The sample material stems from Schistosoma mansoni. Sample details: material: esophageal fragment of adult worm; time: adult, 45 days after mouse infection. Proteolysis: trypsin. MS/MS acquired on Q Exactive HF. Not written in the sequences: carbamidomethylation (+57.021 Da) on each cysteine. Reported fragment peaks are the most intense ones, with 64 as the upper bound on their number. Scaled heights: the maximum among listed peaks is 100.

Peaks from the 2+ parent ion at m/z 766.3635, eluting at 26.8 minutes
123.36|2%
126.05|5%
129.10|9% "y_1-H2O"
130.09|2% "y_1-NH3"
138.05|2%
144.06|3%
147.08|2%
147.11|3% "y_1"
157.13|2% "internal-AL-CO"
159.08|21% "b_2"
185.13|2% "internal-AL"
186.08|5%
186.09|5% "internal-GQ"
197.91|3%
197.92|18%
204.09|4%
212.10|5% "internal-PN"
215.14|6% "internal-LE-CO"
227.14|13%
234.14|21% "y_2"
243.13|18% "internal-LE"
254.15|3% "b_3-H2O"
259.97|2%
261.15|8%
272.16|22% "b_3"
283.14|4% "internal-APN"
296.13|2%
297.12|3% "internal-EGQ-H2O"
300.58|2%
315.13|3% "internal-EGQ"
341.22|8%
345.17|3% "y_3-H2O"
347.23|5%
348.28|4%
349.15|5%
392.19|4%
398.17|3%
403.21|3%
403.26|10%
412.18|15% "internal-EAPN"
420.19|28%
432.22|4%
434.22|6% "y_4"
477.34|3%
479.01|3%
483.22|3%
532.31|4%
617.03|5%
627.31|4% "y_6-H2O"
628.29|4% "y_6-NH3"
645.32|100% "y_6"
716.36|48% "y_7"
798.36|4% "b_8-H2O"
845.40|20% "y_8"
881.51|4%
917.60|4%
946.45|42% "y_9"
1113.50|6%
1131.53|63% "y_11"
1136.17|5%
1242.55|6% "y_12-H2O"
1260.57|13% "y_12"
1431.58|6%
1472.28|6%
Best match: SALEGQTEAPNAESK (almost certain)
Chemical formula: C62H102N18O27
Calculated monoisotopic mass: 1530.7162 Da
Cleavages seen: 10 of 14
Protein match: Ubiquitin carboxyl-terminal hydrolase (A0A3Q0KSJ1)
Organism: Schistosoma mansoni
Neutral mass: 1530.712 Da